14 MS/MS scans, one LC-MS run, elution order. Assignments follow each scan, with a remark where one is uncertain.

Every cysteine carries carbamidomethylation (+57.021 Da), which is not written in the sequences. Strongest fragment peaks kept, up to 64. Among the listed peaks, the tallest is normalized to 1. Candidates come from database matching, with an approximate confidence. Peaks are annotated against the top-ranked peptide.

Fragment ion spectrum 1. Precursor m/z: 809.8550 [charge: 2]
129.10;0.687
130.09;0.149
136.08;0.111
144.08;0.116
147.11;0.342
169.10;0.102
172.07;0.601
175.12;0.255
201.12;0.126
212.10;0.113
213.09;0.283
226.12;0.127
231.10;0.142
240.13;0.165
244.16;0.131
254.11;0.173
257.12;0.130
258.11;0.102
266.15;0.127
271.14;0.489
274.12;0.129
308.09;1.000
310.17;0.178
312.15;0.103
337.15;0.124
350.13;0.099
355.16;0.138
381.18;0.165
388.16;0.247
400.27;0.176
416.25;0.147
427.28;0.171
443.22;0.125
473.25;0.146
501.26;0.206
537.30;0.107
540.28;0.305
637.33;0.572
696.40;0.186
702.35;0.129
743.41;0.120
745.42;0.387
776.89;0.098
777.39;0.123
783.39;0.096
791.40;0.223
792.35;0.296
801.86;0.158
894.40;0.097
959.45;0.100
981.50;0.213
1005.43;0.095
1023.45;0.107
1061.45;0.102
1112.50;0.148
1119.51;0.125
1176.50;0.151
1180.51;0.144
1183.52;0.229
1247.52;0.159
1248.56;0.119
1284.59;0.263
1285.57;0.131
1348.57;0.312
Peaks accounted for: 129.10 -> y1-18; 172.07 -> b2; 271.14 -> b3; 147.11 -> y1; 1348.57 -> y11; 1183.52 -> y10-64; 254.11 -> b3-17; 1247.52 -> y10; 1176.50 -> y9; 130.09 -> y1-17; 1112.50 -> y9-64; 355.16 -> b4-17; 443.22 -> b5; 144.08 -> a2; 136.08 -> immonium Y; 1061.45 -> y8
Best hit: NGVTADSMEEM(ox)YKK, uncertain or NGVTADSM(ox)EEMYKK, uncertain
Localization is not certain.

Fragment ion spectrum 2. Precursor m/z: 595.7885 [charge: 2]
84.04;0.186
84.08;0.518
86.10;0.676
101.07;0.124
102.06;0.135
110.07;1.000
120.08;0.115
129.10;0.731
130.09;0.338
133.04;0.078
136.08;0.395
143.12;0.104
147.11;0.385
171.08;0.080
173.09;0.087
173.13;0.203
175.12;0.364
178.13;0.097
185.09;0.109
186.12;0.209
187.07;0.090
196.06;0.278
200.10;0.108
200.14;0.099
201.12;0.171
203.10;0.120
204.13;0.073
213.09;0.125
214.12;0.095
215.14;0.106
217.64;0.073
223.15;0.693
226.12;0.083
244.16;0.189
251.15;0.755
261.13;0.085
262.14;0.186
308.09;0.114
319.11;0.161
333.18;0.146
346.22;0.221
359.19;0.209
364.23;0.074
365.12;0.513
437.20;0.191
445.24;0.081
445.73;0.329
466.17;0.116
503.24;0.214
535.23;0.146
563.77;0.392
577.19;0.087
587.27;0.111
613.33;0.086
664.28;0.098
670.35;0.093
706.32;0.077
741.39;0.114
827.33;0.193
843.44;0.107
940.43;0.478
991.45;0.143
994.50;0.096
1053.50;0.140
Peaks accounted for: 110.07 -> immonium H; 251.15 -> b2; 129.10 -> y1-18; 223.15 -> a2; 86.10 -> immonium L/I; 84.08 -> immonium K-17; 940.43 -> y8; 136.08 -> immonium Y; 147.11 -> y1; 130.09 -> y1-17; 346.22 -> b3-18; 827.33 -> y7; 84.04 -> immonium E-18; 262.14 -> y2; 535.23 -> y5; 333.18 -> y3; 1053.50 -> y9; 102.06 -> immonium E; 587.27 -> parent-17^2; 664.28 -> y6; 187.07 -> int. DA; 364.23 -> b3
Best hit: HLLYESDADK, secure

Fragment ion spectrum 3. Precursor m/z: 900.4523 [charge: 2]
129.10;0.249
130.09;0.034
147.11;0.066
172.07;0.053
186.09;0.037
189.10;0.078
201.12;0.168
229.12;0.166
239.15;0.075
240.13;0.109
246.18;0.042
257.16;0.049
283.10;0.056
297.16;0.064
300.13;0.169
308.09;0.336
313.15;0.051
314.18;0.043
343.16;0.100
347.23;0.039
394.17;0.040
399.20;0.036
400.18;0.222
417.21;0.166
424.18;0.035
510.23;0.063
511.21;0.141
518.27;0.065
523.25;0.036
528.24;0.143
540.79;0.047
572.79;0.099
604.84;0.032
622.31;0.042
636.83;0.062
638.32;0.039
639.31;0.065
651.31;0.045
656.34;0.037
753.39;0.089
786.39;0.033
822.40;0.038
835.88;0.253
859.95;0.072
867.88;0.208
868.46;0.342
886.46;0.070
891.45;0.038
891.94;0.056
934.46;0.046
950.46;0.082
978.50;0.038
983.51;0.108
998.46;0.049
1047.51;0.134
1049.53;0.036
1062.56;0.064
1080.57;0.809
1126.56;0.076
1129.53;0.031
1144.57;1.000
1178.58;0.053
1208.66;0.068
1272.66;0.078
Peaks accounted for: 1144.57 -> y11; 1080.57 -> y11-64; 129.10 -> y1-18; 400.18 -> b4; 300.13 -> int. NGQ; 201.12 -> a2; 229.12 -> b2; 417.21 -> b8-17^2; 528.24 -> b5; 511.21 -> b5-17; 1047.51 -> y10; 983.51 -> y10-64; 343.16 -> b3; 572.79 -> y11^2; 753.39 -> b7; 950.46 -> y9; 1272.66 -> y12; 1126.56 -> y11-18; 886.46 -> y9-64; 1208.66 -> y12-64; 147.11 -> y1; 639.31 -> b6-17; 297.16 -> int. PGAA; 510.23 -> b5-18; 636.83 -> y12^2; 891.94 -> parent-17^2; 1178.58 -> b12; 172.07 -> int. NG; 257.16 -> int. QK; 540.79 -> y11-64^2; 314.18 -> int. GQK; 246.18 -> y2; 347.23 -> y3; 638.32 -> b6-18; 978.50 -> b10; 891.45 -> parent-18^2; 822.40 -> y7; 656.34 -> b6; 186.09 -> int. GQ; 1049.53 -> b11; 523.25 -> int. PPGAAE; 130.09 -> y1-17; 786.39 -> y15^2; 604.84 -> y12-64^2
Best hit: DLNGQKPPGAAEQM(ox)TVK, secure

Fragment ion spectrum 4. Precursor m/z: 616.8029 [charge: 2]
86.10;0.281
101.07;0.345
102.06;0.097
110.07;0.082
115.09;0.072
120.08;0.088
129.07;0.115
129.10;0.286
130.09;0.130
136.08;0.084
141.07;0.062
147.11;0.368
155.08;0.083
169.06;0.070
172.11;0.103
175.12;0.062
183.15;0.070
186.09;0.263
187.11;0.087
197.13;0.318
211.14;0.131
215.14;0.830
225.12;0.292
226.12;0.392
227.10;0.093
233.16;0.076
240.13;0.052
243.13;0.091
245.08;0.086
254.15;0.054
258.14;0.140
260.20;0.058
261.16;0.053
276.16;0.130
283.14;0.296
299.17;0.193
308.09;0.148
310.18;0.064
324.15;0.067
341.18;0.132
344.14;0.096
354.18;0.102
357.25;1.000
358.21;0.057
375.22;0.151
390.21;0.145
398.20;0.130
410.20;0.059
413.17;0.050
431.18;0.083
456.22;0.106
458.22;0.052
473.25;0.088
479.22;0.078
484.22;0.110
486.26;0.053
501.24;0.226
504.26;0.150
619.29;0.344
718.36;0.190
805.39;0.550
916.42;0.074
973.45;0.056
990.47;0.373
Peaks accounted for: 215.14 -> a2; 805.39 -> y7; 990.47 -> y9; 147.11 -> y1; 101.07 -> immonium Q; 619.29 -> y5; 225.12 -> b2-18; 129.10 -> y1-18; 86.10 -> immonium L/I; 186.09 -> int. GQ; 299.17 -> int. LGQ; 718.36 -> y6; 375.22 -> y3; 504.26 -> y4; 258.14 -> y2-18; 130.09 -> y1-17; 276.16 -> y2; 102.06 -> a1; 344.14 -> int. VDE; 243.13 -> b2; 187.11 -> int. SV; 245.08 -> int. DE; 431.18 -> int. SVDE; 916.42 -> y8-17; 410.20 -> b4-18; 973.45 -> y9-17; 486.26 -> y4-18; 458.22 -> y8-18^2
Best hit: ELGQSVDEVEK, secure

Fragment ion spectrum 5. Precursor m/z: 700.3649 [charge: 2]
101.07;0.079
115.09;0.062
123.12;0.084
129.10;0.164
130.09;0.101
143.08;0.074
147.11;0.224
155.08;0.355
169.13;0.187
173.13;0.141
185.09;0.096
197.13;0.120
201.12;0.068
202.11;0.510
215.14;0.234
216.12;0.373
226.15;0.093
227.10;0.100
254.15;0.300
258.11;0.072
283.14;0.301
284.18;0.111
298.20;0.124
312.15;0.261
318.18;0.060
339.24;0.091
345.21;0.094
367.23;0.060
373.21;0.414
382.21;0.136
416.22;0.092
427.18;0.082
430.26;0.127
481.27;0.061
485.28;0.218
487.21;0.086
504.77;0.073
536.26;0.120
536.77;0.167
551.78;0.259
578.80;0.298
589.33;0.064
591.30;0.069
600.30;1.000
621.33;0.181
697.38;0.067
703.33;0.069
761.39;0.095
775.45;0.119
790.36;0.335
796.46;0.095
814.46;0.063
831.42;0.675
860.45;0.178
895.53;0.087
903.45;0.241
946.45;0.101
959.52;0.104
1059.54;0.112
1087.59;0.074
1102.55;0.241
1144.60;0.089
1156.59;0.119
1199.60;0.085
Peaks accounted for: 373.21 -> y3; 147.11 -> y1; 621.33 -> y11^2; 860.45 -> y7; 129.10 -> y1-18; 959.52 -> y8; 130.09 -> y1-17; 796.46 -> y7-64; 761.39 -> y6; 1144.60 -> y10; 101.07 -> immonium Q; 1087.59 -> y9; 697.38 -> y6-64; 589.33 -> y11-64^2
Best hit: ASPGQVVM(ox)LQPEK, probable

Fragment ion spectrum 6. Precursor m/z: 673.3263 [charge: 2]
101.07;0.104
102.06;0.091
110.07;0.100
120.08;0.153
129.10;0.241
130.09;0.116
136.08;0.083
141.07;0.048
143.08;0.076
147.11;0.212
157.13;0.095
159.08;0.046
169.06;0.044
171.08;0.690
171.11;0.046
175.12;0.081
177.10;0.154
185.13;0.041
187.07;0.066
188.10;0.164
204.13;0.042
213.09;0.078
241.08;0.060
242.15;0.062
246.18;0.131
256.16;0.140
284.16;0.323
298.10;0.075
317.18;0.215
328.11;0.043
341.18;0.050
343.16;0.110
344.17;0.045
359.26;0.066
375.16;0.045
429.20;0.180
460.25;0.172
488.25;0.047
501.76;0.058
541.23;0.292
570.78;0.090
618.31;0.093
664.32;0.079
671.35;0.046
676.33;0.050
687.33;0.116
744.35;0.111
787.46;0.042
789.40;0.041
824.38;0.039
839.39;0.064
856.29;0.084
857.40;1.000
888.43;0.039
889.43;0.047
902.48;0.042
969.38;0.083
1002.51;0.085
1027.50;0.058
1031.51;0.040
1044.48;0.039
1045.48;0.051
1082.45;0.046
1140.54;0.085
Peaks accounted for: 129.10 -> y1-18; 147.11 -> y1; 246.18 -> y2; 130.09 -> y1-17; 101.07 -> a1; 102.06 -> immonium E; 856.29 -> b8-18; 969.38 -> b9-18; 664.32 -> parent-18^2; 298.10 -> b3-17; 359.26 -> y3; 1082.45 -> b10-18; 169.06 -> b2-17; 902.48 -> y8; 787.46 -> y7; 1031.51 -> y9
Best hit: QGEEDDAEIIVK, secure

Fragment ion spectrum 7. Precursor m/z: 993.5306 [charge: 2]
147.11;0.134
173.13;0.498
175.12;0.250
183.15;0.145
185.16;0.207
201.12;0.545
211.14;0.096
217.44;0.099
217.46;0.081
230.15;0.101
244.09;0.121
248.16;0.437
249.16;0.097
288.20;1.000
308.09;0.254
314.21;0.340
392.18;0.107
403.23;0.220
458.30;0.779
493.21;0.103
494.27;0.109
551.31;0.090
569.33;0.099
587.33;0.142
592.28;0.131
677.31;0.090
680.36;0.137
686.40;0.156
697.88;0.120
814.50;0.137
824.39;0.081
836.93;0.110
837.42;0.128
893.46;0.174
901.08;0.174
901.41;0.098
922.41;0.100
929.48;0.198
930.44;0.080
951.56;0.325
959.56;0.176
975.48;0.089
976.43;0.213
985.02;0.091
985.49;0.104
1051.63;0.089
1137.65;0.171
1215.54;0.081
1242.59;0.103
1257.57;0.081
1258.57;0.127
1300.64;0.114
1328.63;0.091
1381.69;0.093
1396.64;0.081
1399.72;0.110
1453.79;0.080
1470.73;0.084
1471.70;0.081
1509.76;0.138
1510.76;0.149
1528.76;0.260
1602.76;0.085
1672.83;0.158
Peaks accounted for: 458.30 -> y4; 201.12 -> b2; 173.13 -> a2; 248.16 -> y2; 314.21 -> b3; 951.56 -> y8; 1528.76 -> b13; 893.46 -> y15^2; 1137.65 -> y10; 1672.83 -> y14; 686.40 -> y6; 1510.76 -> b13-18; 183.15 -> int. PI-28; 587.33 -> y5; 1509.76 -> y13; 814.50 -> y7; 147.11 -> y1; 592.28 -> b5; 837.42 -> y14^2 iso1; 697.88 -> y12^2; 1300.64 -> b11; 1399.72 -> b12; 836.93 -> y14^2; 494.27 -> int. HKVE; 392.18 -> int. LYD; 230.15 -> y2-18; 569.33 -> y10^2; 211.14 -> int. PI; 1381.69 -> b12-18; 985.02 -> parent-17^2
Best hit: SILYDEQSVHKVEPITK, secure

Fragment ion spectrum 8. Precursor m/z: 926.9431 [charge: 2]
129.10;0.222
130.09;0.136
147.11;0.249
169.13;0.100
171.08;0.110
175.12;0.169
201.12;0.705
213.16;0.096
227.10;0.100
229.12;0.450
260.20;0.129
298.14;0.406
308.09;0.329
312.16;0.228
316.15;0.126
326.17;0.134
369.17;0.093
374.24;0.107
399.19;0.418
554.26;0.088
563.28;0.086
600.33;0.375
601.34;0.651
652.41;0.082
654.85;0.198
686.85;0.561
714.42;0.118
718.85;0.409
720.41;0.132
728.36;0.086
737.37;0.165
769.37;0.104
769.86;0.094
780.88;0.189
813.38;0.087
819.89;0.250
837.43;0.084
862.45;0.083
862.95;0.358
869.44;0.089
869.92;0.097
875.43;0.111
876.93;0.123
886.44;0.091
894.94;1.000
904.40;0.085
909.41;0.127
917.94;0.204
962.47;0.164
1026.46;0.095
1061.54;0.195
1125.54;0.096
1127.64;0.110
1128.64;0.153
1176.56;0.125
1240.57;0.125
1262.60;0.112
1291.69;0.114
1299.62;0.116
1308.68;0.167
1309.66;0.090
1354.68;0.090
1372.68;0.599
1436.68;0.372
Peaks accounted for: 894.94 -> parent-64^2; 201.12 -> a2; 1372.68 -> y12-64; 686.85 -> y12-64^2; 229.12 -> b2; 399.19 -> b4-18; 718.85 -> y12^2; 298.14 -> b3-18; 1436.68 -> y12; 147.11 -> y1; 312.16 -> int. PVD; 129.10 -> y1-18; 917.94 -> parent-18^2; 1061.54 -> y9-64; 737.37 -> y13-64^2; 962.47 -> y8-64; 130.09 -> y1-17; 260.20 -> y2; 316.15 -> b3; 1176.56 -> y10-64; 1240.57 -> y10; 1299.62 -> b12; 769.37 -> y13^2; 1125.54 -> y9; 1026.46 -> y8; 869.44 -> y15^2; 554.26 -> y4; 563.28 -> y9^2; 837.43 -> y15-64^2
Best hit: DISTPVDVSNRDM(ox)M(ox)LK, secure

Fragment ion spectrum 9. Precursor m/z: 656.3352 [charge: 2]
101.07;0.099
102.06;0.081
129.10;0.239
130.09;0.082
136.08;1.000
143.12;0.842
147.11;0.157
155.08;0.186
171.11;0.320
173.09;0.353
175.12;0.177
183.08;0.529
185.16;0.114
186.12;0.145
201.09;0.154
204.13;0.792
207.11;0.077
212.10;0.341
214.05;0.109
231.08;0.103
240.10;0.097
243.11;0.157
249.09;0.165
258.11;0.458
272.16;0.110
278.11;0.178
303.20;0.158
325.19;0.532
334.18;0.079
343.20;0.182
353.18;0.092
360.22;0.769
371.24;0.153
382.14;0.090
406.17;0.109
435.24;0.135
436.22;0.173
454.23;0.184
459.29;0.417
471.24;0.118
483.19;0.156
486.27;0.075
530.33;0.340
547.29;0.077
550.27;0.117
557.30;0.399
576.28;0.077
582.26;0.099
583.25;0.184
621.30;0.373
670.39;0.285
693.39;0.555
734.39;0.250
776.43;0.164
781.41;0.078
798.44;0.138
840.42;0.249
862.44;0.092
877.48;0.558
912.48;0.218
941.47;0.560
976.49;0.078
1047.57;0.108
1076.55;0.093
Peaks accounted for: 136.08 -> immonium Y; 204.13 -> y2; 360.22 -> y4; 941.47 -> y9; 877.48 -> y9-64; 693.39 -> y7; 183.08 -> b2-18; 258.11 -> b3; 459.29 -> y5; 173.09 -> a2; 530.33 -> y6; 840.42 -> y8; 129.10 -> y1-18; 454.23 -> b5-18; 343.20 -> y4-17; 249.09 -> int. TM(ox); 776.43 -> y8-64; 303.20 -> y3; 147.11 -> y1; 483.19 -> int. TM(ox)YA; 201.09 -> b2; 186.12 -> y2-18; 471.24 -> y9^2; 272.16 -> int. GIT; 1047.57 -> y11-64; 231.08 -> int. TM(ox)-18; 240.10 -> b3-18; 353.18 -> b4-18; 382.14 -> int. M(ox)YA; 130.09 -> y1-17; 102.06 -> a1; 547.29 -> y11-18^2
Best hit: EAGITM(ox)YAVGVGK, secure
Likely interfering peptide: VAYNQIADIM(ox)R [z=2] - 171.11 -> b2; 175.12 -> y1; 334.18 -> b3; 435.24 -> y3; 550.27 -> y4; 576.28 -> b5; 621.30 -> y5; 734.39 -> y6; 862.44 -> y7; 976.49 -> y8

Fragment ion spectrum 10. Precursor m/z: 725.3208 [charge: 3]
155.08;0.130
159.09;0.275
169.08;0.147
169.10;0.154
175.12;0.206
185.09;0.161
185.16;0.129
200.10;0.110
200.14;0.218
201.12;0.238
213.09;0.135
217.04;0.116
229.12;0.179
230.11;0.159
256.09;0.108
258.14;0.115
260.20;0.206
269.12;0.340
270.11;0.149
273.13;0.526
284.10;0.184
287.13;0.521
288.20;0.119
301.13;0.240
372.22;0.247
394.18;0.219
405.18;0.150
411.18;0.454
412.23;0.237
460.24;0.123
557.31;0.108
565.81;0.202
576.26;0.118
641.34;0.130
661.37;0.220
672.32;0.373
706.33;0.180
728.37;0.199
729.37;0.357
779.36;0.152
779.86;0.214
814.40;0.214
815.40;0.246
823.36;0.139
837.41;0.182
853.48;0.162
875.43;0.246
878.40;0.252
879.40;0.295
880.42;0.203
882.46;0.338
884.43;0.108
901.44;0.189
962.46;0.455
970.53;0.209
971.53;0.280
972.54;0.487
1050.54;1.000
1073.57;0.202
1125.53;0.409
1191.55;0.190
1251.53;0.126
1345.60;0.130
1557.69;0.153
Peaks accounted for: 273.13 -> a2; 962.46 -> y8; 1125.53 -> y9; 159.09 -> immonium W; 875.43 -> y7; 301.13 -> b2; 412.23 -> y3; 394.18 -> int. QHQ; 779.86 -> y13^2 iso1; 728.37 -> y6; 284.10 -> b2-17; 1557.69 -> y13; 779.36 -> y13^2; 270.11 -> int. PDG; 1345.60 -> y11; 641.34 -> y5; 258.14 -> y2-17
Best hit: NWTQSPDGYYSFSTQHQK, probable

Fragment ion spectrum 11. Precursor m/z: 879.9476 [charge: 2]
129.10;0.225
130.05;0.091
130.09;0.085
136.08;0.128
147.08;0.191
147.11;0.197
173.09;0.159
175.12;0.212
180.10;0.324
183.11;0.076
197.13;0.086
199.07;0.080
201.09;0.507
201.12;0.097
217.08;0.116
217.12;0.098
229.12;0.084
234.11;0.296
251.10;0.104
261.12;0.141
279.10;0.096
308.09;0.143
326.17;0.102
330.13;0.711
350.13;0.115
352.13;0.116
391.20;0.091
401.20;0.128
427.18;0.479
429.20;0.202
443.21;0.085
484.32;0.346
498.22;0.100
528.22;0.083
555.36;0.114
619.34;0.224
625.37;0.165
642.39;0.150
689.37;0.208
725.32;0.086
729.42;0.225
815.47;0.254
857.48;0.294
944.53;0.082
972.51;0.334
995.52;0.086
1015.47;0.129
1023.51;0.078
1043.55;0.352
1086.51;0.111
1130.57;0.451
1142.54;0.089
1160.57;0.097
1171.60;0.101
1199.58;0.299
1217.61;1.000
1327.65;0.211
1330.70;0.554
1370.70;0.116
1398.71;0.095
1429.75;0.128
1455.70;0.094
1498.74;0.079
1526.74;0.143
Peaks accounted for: 1217.61 -> y12; 330.13 -> b3; 1330.70 -> y13; 201.09 -> b2; 1130.57 -> y11; 1043.55 -> y10; 484.32 -> y4; 972.51 -> y9; 857.48 -> y8; 729.42 -> y7; 175.12 -> y1; 429.20 -> b4; 625.37 -> y6-17; 173.09 -> a2; 642.39 -> y6; 1429.75 -> y14; 401.20 -> a4; 555.36 -> y5; 201.12 -> int. LS; 197.13 -> int. PV; 229.12 -> int. EV; 183.11 -> int. LS-18
Best hit: AEEVLSSADQSSAPVLR, secure

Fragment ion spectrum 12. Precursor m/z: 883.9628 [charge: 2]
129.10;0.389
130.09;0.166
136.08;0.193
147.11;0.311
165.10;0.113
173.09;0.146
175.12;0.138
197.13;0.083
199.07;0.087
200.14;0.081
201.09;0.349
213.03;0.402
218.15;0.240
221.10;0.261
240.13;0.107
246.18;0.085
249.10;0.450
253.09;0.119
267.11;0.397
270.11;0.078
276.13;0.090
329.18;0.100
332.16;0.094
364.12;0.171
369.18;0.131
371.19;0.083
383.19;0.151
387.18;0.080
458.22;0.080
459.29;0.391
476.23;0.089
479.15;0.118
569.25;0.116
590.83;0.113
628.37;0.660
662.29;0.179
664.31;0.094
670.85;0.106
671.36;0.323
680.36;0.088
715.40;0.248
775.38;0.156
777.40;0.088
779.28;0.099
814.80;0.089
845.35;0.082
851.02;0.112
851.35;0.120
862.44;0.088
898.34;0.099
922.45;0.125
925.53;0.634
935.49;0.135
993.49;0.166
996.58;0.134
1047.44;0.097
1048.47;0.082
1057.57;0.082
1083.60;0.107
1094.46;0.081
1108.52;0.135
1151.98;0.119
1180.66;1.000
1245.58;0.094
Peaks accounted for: 1180.66 -> y12; 628.37 -> y6; 925.53 -> y9; 129.10 -> y1-18; 201.09 -> b2; 147.11 -> y1; 715.40 -> y7; 130.09 -> y1-17; 383.19 -> int. PGLD; 173.09 -> a2; 996.58 -> y10; 569.25 -> b6-18; 590.83 -> y12^2; 1083.60 -> y11; 246.18 -> y2; 371.19 -> b4; 387.18 -> int. ELGS; 458.22 -> b5
Best hit: AELGSEPSAPLSPGLDVK, secure

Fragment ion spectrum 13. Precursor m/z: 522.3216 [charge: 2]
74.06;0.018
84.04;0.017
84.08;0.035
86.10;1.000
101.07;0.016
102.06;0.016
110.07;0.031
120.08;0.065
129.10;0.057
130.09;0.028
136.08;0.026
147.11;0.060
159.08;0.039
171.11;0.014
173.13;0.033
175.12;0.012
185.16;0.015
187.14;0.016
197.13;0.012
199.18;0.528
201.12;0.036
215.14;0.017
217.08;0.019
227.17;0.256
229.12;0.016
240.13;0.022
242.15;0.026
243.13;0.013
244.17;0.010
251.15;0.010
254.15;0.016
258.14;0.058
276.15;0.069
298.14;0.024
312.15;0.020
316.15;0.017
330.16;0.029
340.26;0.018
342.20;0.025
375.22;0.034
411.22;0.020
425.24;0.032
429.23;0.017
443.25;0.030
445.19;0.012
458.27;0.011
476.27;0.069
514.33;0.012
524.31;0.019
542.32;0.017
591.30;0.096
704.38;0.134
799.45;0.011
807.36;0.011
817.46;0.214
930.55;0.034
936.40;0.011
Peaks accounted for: 86.10 -> immonium L/I; 199.18 -> a2; 227.17 -> b2; 817.46 -> y7; 704.38 -> y6; 591.30 -> y5; 276.15 -> y2; 476.27 -> y4; 147.11 -> y1; 258.14 -> y2-18; 129.10 -> y1-18; 201.12 -> int. TV; 84.08 -> immonium K-17; 930.55 -> y8; 375.22 -> y3; 173.13 -> int. TV-28; 443.25 -> int. LLDT; 330.16 -> int. LDT; 130.09 -> y1-17; 342.20 -> int. LLD; 298.14 -> int. DTV-18; 312.15 -> int. LDT-18; 217.08 -> int. DT; 74.06 -> immonium T; 340.26 -> b3; 84.04 -> immonium E-18; 316.15 -> int. DTV; 429.23 -> int. LDTV; 102.06 -> immonium E; 229.12 -> int. LD; 445.19 -> int. DTVE; 458.27 -> y4-18; 799.45 -> y7-18
Best hit: LLLLDTVEK, secure

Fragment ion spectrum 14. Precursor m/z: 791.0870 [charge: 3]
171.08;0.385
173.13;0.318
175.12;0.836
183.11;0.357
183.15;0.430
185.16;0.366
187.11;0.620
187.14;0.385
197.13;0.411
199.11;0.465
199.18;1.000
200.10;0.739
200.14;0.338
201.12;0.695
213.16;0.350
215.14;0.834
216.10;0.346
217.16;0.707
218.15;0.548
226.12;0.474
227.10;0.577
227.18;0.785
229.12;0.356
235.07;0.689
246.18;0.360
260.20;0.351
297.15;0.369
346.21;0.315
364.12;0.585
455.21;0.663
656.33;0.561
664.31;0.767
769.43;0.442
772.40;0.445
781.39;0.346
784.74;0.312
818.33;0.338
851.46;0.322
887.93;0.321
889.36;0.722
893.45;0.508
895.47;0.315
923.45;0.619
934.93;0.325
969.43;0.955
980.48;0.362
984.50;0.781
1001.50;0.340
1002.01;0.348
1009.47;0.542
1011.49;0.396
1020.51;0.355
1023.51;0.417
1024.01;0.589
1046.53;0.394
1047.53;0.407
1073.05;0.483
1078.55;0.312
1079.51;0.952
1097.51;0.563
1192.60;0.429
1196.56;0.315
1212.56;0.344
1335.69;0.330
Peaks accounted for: 199.18 -> a2; 227.18 -> b2; 201.12 -> y2-17; 923.45 -> y17^2; 1024.01 -> y19^2 iso1; 218.15 -> y2; 1073.05 -> y20^2; 1023.51 -> y19^2; 200.14 -> y2-18; 887.93 -> y16^2
Best hit: LLVSLAQGNRDESENVDISIAK, uncertain

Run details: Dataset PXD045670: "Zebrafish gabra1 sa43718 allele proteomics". The specimen is from Danio rerio. Experimental condition: material: whole brain homogenate. Digestion enzyme: trypsin. The instrument was Q Exactive.